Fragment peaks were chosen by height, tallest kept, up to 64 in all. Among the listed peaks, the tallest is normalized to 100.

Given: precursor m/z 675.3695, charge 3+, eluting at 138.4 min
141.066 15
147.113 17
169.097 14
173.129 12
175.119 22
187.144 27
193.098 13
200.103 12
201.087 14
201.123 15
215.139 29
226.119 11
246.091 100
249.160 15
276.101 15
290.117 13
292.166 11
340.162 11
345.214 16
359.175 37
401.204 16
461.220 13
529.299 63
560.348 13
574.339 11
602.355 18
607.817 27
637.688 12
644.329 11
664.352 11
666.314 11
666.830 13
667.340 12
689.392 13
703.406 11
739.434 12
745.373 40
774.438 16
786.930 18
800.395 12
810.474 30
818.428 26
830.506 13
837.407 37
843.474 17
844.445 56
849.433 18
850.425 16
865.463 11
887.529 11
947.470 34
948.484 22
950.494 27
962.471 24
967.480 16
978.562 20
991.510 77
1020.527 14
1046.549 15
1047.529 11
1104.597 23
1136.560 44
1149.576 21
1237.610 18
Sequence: LKVSDPVAPAVEEETGAAIK (good, 90%)
Elemental formula: C89H150N22O31
Error: +1.4 ppm
Bonds covered: 6 of 19
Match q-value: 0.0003
Assigned peaks: {"y1": 147.113, "y8-NH3 2+": 401.204, "y12 2+": 607.817, "b7": 739.434, "b8": 810.474, "y8": 818.428, "y9": 947.470, "b10": 978.562}

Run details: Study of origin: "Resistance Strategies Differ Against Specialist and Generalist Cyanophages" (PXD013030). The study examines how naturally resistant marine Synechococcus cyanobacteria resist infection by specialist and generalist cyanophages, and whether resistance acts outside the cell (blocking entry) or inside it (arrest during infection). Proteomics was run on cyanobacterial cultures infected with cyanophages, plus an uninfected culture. Digestion protease: trypsin. Instrument: Q Exactive (fragmentation by HCD).